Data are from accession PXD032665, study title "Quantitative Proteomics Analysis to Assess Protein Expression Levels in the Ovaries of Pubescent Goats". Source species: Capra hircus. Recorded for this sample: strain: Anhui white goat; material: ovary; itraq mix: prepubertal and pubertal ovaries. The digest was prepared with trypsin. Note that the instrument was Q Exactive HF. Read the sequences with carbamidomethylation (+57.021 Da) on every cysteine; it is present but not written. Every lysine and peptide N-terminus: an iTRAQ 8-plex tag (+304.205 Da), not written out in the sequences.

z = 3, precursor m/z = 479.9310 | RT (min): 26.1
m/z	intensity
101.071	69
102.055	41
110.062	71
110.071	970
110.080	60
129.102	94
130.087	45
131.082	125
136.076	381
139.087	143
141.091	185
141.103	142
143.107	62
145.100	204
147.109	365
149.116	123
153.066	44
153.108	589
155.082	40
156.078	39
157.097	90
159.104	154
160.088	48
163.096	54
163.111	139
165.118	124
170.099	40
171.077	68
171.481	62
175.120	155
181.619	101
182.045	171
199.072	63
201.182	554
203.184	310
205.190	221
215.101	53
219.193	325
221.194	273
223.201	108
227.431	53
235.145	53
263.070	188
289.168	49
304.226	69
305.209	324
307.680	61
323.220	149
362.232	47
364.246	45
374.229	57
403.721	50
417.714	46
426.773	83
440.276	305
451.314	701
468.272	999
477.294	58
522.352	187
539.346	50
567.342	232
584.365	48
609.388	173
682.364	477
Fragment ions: 136.076 immonium Y, 305.209 intact tag, 440.276 a1, 451.314 y1, 468.272 b1, 522.352 y2, 539.346 a2, 567.342 b2, 609.388 y3, 682.364 b3
Suggested sequence: YVDM(ox)SAK (0.99)
Modifications: oxidation on M4
Chemical formula: C49[13C]14H104N14[15N]2O19S
Share of listed intensity explained: 34%
Protein match: ATP synthase peripheral stalk subunit OSCP, mitochondrial (ATP5PO, A0A8C2NCS2)
Residues: 193-199
Organism: Capra hircus